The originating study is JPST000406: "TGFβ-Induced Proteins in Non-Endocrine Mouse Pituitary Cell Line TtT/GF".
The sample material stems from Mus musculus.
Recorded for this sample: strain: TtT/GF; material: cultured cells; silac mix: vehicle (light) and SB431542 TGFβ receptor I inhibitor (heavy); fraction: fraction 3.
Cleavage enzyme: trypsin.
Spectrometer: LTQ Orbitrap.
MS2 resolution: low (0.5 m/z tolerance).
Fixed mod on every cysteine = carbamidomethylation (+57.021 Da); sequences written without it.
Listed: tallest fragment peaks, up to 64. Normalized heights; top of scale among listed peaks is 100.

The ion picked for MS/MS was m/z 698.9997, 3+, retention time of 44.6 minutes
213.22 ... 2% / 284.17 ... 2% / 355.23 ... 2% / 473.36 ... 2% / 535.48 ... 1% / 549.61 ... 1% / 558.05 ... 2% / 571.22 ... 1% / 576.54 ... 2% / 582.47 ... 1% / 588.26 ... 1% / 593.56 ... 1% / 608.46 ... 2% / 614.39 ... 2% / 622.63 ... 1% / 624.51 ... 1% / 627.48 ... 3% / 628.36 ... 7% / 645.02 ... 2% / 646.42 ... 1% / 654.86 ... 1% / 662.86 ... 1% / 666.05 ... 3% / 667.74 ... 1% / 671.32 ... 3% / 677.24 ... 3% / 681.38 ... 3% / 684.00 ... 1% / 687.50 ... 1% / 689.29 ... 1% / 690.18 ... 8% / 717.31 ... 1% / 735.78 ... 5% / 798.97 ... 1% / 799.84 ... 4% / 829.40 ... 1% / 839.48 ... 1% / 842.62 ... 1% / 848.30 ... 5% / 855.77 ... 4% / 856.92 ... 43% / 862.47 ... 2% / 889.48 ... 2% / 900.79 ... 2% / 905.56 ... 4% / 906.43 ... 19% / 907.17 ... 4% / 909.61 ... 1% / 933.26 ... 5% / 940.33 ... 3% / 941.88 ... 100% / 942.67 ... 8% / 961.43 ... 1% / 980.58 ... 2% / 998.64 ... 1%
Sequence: VLAVNQENEHLMEDYER(+6.02)
Estimated confidence: near certain, 99%
Competing matches: none close
Protein match: Alpha-actinin-4 (Actn4, P57780)
Location: 285-301
Measured neutral mass: 2093.977 Da
Order not fixed by the main ion series: N8-L11, E13-R17
Assigned peaks:
y6	848.30
y10++	671.32
y11++ +E	735.78
y12++ +Q	799.84
y13++ +N	856.92
y14++ +V	906.43
y15++ +A	941.88
y15+++	628.36
y16+++ +L	666.05
b3 +VLA	284.17
b12++	690.18